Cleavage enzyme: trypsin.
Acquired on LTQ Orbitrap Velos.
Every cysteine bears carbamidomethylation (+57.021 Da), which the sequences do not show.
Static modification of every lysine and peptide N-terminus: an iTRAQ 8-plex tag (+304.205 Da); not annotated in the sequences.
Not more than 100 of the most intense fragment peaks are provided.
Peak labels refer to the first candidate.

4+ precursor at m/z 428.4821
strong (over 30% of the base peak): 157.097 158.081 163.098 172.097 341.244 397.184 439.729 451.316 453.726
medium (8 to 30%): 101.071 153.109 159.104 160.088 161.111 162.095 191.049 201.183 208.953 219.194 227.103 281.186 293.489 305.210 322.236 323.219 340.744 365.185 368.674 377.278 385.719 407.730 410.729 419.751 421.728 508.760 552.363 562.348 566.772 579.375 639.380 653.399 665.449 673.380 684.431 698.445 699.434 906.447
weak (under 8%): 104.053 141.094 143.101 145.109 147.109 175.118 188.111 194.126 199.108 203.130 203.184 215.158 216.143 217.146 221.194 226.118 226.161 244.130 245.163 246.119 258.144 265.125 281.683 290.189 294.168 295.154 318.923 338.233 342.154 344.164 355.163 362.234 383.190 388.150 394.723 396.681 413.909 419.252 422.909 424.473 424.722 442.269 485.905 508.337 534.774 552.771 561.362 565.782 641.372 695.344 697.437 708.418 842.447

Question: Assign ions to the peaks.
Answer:
| m/z | ion |
|---|---|
| 451.316 | y1 |
| 226.161 | y1++ |
| 579.375 | y2 |
| 290.189 | y2++ |
| 708.418 | y3 |
| 442.269 | b1 |
| 295.154 | b2++ |
| 368.674 | b3++ |
| 397.184 | b4++ |
| 906.447 | b5 |
| 453.726 | b5++ |
| 566.772 | b7++ |
| 561.362 | y2-H2O |
| 562.348 | y2-NH3 |
| 394.723 | y4-NH3++ |
| 842.447 | b5-CH4SO |
| 101.071 | immonium Q |
| 104.053 | immonium M |
| 305.210 | tag ion |

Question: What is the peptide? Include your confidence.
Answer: HM(+15.99)M(+15.99)GLPEQK (confident, 99%)

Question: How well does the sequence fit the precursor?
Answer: The theoretical value, m/z 428.4836, yields a relative error of -3.6 ppm.

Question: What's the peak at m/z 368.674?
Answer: Identity of m/z 368.674: b3++ - the first 3 residues (HMM), charge 2+.

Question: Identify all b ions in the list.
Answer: b1, b2, b3, b4, b5 and b7.

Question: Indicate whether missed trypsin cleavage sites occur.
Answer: No, none.